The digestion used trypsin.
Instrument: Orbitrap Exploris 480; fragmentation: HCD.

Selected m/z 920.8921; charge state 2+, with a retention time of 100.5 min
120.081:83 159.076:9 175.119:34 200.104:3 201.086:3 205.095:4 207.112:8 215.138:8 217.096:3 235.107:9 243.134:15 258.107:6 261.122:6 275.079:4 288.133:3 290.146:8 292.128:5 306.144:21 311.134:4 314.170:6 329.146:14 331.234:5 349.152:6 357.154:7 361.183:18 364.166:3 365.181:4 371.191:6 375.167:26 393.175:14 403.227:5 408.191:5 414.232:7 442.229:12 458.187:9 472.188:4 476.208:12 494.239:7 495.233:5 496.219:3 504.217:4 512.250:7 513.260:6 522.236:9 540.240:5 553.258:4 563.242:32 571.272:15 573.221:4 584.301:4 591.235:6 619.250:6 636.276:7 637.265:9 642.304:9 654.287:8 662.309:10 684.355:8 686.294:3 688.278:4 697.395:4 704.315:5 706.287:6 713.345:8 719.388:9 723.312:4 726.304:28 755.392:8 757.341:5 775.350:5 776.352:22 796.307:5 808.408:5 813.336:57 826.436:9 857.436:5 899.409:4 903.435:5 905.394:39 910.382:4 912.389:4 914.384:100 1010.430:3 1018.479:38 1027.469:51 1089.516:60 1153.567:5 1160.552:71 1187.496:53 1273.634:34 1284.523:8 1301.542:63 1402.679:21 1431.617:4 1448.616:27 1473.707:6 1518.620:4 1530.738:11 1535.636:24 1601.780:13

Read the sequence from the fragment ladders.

Precursor: m/z 920.8921; charge: 2+; neutral mass: 1839.770 Da.

y series, read from the C-terminus, beginning at water plus a proton (19.018):
y1 175.119: +156.101 = R
y2 290.146: +115.027 = D
y3 361.183: +71.037 = A
y4 476.208: +115.025 = D
y5 563.242: +87.034 = S
y6 726.304: +163.062 = Y
y7 813.336: +87.032 = S
y8 914.384: +101.048 = T
y9 1027.469: +113.085 = L/I
y10 1187.496: +160.027 = C(+57.02)
y11 1301.542: +114.046 = N
y12 1448.616: +147.074 = F
y13 1535.636: +87.020 = S
Intact peptide (MH+) less the final y ion: 305.14 = an unread stretch

b series, reading in from the N-terminus, initial value a proton (1.007):
b2 159.076: +158.069 = a gap that may be A + S, or G + T (this step gives no order)
b3 306.144: +147.068 = F
b4 393.175: +87.031 = S
b5 540.240: +147.065 = F
b6 654.287: +114.047 = N

Combined: {158.069}FSFNC[Carbamidomethyl]LTSYSDADR. These steps give only the mass of each gap. L stands for leucine or isoleucine, which have the same mass.

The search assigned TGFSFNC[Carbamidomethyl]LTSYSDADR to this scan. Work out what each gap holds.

158.069 Da is TG, whose residues add up to 158.069.
Calculated mass 1839.773 Da; observed 1839.770 Da.

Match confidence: 0.99
Interpreted peaks: {"y1": 175.119, "y2": 290.146, "y3": 361.183, "y4": 476.208, "y5": 563.242, "y6": 726.304, "y7": 813.336, "y8": 914.384, "y9": 1027.469, "y10": 1187.496, "y11": 1301.542, "y12": 1448.616, "y13": 1535.636, "b2": 159.076, "b3": 306.144, "b4": 393.175, "b5": 540.240, "b6": 654.287, "y11-NH3": 1284.523, "y13-NH3": 1518.620, "b3-H2O": 288.133, "b4-H2O": 375.167, "b5-H2O": 522.236, "b6-H2O": 636.276, "b6-NH3": 637.265, "b7-H2O": 796.307, "b8-NH3": 910.382, "b9-H2O": 1010.430, "a4": 365.181, "a5": 512.250, "internal FS-CO": 207.112, "internal LT": 215.138, "internal FS-H2O": 217.096, "internal FS": 235.107, "internal NC[Carbamidomethyl]": 275.079, "internal GFS": 292.128, "internal SFN": 349.152, "internal FSFN": 496.219, "immonium F": 120.081}